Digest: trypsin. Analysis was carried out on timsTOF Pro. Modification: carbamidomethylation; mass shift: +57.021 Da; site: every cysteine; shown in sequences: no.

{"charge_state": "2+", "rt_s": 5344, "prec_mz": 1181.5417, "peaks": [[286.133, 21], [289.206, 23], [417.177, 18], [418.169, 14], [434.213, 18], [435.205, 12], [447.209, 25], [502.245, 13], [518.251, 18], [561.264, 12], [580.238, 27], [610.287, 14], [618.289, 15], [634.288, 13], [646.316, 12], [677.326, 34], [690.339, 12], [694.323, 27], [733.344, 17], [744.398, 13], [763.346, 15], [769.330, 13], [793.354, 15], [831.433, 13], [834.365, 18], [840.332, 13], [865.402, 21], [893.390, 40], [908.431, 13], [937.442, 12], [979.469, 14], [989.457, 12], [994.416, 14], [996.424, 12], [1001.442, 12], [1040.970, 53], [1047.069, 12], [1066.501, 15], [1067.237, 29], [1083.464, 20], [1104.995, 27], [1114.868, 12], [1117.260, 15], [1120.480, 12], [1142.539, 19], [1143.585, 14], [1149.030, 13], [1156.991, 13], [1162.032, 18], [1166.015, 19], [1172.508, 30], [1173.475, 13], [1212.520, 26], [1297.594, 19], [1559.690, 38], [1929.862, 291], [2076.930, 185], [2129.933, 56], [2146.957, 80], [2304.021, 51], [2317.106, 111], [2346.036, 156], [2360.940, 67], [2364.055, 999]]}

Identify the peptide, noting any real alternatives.
DVAFPFGSSELFATCSQDDIR
Match confidence: confident

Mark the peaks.
y4 at 518.251 | y5 at 646.316 | b6 at 677.326 | y6 at 733.344 | y15-H2O++ at 834.365 | y7 at 893.390 | b9 at 908.431 | y8 at 994.416 | precursor-H2O++ at 1172.508 | y10 at 1212.520 | b12 at 1297.594 | y17 at 1929.862 | y18 at 2076.930 | y19-H2O at 2129.933

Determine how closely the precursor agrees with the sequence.
That is an error of +4.5 ppm, since the calculated m/z is 1181.5364.

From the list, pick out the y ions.
y4, y5, y6, y7, y8, y10, y17 and y18.

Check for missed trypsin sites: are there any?
None were missed.